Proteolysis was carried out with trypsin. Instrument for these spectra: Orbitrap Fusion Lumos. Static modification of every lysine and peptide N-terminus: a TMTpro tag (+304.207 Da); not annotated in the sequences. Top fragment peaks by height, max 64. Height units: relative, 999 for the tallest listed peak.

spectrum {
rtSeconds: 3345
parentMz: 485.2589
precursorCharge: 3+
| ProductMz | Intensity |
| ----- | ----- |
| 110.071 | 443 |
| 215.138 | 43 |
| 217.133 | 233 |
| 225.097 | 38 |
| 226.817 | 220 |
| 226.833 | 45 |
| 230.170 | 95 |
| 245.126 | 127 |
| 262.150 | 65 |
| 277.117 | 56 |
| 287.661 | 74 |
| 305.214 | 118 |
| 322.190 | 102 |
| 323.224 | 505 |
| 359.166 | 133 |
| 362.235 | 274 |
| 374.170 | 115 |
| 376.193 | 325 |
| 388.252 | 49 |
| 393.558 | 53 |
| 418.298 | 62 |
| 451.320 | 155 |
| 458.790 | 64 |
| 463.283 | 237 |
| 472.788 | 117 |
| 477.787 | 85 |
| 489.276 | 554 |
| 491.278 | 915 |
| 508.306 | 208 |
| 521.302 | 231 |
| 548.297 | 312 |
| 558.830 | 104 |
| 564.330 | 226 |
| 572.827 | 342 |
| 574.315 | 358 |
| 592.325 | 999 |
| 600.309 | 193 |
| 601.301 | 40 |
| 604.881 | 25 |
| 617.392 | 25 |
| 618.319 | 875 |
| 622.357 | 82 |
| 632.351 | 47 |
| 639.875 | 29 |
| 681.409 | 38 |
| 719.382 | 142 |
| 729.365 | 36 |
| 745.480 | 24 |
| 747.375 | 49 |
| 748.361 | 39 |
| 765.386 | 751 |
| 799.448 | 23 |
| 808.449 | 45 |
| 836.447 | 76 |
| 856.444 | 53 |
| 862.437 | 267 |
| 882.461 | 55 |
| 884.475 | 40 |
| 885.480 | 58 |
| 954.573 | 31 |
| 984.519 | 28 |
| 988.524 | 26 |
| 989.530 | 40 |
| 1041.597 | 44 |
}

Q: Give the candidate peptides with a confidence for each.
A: GETPFEINSR
Probability: 99%

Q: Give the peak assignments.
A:
y2: 262.150
y3: 376.193
y4: 489.276
y5: 618.319
y6: 765.386
y7: 862.437
b1: 362.235
b2: 491.278
b3: 592.325
b5: 836.447
y2-NH3: 245.126
y3-NH3: 359.166
y5-H2O: 600.309
y6-H2O: 747.375
y6-NH3: 748.361
b3-H2O: 574.315
a2: 463.283
a3: 564.330
a5: 808.449
int(FE): 277.117
int(PFE): 374.170
int(PFEIN): 601.301
intact tag: 305.214

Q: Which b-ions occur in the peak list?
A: b1, b2, b3 and b5.